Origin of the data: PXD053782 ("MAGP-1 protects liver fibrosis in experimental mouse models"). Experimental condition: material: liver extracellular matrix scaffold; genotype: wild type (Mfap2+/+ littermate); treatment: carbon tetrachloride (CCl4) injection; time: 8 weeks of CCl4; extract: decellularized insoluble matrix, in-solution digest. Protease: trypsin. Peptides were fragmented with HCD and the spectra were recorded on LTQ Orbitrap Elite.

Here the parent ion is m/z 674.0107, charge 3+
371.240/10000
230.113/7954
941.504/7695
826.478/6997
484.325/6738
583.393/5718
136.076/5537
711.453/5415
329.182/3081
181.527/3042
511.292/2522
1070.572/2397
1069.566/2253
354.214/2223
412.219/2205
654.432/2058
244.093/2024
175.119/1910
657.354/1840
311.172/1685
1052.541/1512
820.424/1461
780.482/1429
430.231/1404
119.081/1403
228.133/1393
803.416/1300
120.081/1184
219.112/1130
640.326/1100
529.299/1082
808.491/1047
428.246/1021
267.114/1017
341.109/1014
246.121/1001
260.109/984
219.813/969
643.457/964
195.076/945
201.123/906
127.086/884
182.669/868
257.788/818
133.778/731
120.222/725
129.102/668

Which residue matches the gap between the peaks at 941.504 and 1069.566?
For a gap of 128.062, the match is glutamine (Q), with residue mass 128.059.

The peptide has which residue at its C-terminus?
Arginine, R.

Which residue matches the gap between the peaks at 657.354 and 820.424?
The match is tyrosine (Y): gap 163.070, residue mass 163.063.

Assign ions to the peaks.
y1 +R 175.119 | y3 +PV 371.240 | y4 +I 484.325 | y5 +V 583.393 | y6 +A 654.432 | y7 +G 711.453 | y8 +N[Deamidated] 826.478 | y9 +D 941.504 | y10 +Q 1069.566 | b2 +TQ 230.113 | b3 +V 329.182 | b4 +T 430.231 | b5 +V 529.299 | b6 +Q 657.354 | b7 +Y 820.424 | y3-NH3 354.214 | y10-NH3 1052.541 | b3-H2O 311.172 | b4-H2O 412.219 | b5-H2O 511.292 | b6-NH3 640.326 | int. VT 201.123 | int. QV 228.133 | int. QD 244.093 | int. MQ 260.109 | immonium Y 136.076 | y10 isotope 1070.572

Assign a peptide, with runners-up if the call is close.
#1 TQVTVQYMQDN[Deamidated]GAVIPVR, 99%

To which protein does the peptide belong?
S-adenosylmethionine synthase isoform type-1 (Mat1a, Q91X83), residues 183 to 200.

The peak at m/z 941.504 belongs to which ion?
m/z 941.504 represents y9, namely the last 9 residues (DNGAVIPVR), charge 1+.

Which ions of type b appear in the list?
b2, b3, b4, b5, b6 and b7.

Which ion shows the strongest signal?
m/z 371.240 is y3: the last 3 residues (PVR), charge 1+.